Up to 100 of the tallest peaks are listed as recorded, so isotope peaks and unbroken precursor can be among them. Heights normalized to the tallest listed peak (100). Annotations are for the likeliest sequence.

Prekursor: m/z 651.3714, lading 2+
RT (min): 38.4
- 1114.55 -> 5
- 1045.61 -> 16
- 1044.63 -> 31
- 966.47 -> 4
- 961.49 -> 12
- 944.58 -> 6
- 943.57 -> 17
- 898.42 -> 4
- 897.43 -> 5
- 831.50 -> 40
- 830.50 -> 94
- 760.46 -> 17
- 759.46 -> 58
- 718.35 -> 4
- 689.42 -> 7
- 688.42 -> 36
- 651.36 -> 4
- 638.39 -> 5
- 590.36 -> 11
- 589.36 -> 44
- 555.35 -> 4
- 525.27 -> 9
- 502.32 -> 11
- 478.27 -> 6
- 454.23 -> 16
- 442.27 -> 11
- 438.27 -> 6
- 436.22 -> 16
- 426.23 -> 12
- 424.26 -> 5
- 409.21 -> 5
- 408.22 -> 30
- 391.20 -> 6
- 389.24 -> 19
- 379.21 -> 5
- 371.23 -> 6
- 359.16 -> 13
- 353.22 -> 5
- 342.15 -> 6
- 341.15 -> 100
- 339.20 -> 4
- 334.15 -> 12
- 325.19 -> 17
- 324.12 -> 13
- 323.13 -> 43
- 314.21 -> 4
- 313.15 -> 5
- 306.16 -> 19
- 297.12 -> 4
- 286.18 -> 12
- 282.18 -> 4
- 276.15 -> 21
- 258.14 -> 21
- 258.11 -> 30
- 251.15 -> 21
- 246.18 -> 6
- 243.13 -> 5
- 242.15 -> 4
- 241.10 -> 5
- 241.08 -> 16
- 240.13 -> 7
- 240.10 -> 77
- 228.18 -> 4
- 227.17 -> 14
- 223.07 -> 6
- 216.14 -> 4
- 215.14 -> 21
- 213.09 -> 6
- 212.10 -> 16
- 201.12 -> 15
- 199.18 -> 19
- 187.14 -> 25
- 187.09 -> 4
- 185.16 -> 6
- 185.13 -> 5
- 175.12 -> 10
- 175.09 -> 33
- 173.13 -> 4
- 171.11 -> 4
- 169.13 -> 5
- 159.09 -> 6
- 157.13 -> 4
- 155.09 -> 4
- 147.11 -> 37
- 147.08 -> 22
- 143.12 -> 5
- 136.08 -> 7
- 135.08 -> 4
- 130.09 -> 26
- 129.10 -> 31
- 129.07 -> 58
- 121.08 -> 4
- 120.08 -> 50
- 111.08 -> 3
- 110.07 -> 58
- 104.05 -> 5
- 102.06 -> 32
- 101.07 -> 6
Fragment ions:
* 147.11 = y1
* 276.15 = y2
* 389.24 = y3
* 502.32 = y4
* 589.36 = y5
* 688.42 = y6
* 759.46 = y7
* 830.50 = y8
* 1044.63 = y10
* 258.11 = b2
* 359.16 = b3
* 129.10 = y1-18
* 130.09 = y1-17
* 258.14 = y2-18
* 371.23 = y3-18
* 240.10 = b2-18
* 241.08 = b2-17
* 341.15 = b3-18
* 454.23 = b4-18
* 102.06 = a1
* 143.12 = internal AV-28
* 157.13 = internal LA-28
* 171.11 = internal AV
* 173.13 = internal SL-28
* 185.13 = internal LA
* 187.14 = internal TL-28
* 199.18 = internal LL-28
* 201.12 = internal SL
* 215.14 = internal TL
* 227.17 = internal LL
* 242.15 = internal AAV
* 243.13 = internal LE
* 286.18 = internal TLA
* 314.21 = internal SLL
* 101.07 = imm(Q)
* 216.14 = internal TL M+1
* 228.18 = internal LL M+1
* 241.10 = b2-18 M+1
* 342.15 = b3-18 M+1
* 590.36 = y5 M+1
* 689.42 = y6 M+1
* 760.46 = y7 M+1
* 831.50 = y8 M+1
Match: EQTLAAVSLLEK [very high]
Chemical formula: C57H100N14O20; Precursor error: +3.4 ppm; Explained intensity: 59%; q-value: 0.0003; Stretches of unproven order: E1-Q2

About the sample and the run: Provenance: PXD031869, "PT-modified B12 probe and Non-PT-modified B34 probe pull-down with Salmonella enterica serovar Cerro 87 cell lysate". The sample was obtained from Salmonella enterica subsp. enterica serovar Cerro. Sample details: strain: Cerro 87; material: cell lysate pull-down; medium: LB; treatment: PT-modified DNA probe B12 pull-down. Protein cleavage by trypsin. The mass spectrometer used for acquisition was Q Exactive.